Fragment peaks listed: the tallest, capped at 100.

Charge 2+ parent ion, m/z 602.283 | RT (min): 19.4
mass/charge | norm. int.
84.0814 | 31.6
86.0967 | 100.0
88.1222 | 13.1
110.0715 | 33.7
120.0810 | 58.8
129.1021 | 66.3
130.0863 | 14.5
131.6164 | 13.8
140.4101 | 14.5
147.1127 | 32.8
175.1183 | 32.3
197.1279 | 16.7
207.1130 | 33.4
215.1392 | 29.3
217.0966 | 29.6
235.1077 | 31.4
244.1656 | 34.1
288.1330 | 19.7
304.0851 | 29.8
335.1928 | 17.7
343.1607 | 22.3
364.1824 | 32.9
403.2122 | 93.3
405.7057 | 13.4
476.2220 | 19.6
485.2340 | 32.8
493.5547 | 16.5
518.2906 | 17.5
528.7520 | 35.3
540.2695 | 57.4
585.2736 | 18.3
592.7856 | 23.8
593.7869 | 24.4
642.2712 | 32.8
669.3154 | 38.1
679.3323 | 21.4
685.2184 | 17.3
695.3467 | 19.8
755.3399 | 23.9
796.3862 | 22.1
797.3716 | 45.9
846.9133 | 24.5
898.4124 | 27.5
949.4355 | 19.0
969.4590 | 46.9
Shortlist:
#1 FSATQEHPMR - 0.99
Modifications: none | Chemical formula: C51H78N16O16S | Calculated monoisotopic mass: 1202.5502 Da | Bonds covered: 8 of 9 | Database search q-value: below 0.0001 | Precursor neutral mass: 1202.551 Da | Order taken from the database: A3-T4
Assigned peaks:
110.0715  Imm-H
120.0810  Imm-F
175.1183  y1
207.1130  a2
217.0966  b2-H2O
235.1077  b2
288.1330  b3-H2O
403.2122  y3
476.2220  y8-H2O++
485.2340  y8++
528.7520  y9++
540.2695  y4
669.3154  y5
797.3716  y6
898.4124  b8
969.4590  y8

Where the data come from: The sample was sourced from Maribacter sp. MAR_2009_72. Experimental condition: strain: MAR_2009_72 (DSM 29384); material: cells; medium: HaHa_100V with 0.3 g/L casamino acids; treatment: galactose; dose: 2 g/L; time: harvest at OD600 0.25. Protein digestion was performed with trypsin. Instrument: Q Exactive HF (fragmentation by HCD).